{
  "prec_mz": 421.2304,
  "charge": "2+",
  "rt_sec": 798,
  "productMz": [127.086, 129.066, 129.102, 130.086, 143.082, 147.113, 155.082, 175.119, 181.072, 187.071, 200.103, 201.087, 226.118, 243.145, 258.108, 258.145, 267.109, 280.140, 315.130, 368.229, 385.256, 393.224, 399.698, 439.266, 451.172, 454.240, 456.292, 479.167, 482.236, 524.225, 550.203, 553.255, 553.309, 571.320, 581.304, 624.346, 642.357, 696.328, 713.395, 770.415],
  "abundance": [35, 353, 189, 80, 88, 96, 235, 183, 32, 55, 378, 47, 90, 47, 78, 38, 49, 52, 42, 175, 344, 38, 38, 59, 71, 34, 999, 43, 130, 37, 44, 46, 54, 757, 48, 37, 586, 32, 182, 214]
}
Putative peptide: AGAADAPLR
Probability: 99%
Modifications: none
Molecular formula: C35H60N12O12
Monoisotopic mass: 840.4454 Da
Intensity explained: 75%
Cleavages seen: 7 of 8
Identified fragments: 175.119 (y1); 385.256 (y3); 456.292 (y4); 571.320 (y5); 642.357 (y6); 713.395 (y7); 770.415 (y8); 129.066 (b2); 200.103 (b3); 368.229 (y3-NH3); 439.266 (y4-NH3); 553.309 (y5-H2O); 624.346 (y6-H2O); 143.082 (internal-AA); 187.071 (internal-AD); 258.108 (internal-AAD); 315.130 (internal-GAAD)

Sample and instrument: This sample is of Homo sapiens origin. Sample details: clinical group: histologically normal; time: adult; material: monocytes; extract: basic reversed-phase peptide fractionation; method: basic reversed-phase fractionation, LTQ Orbitrap Elite; fraction: 11. Cleavage enzyme: trypsin. Precursors were fragmented using HCD.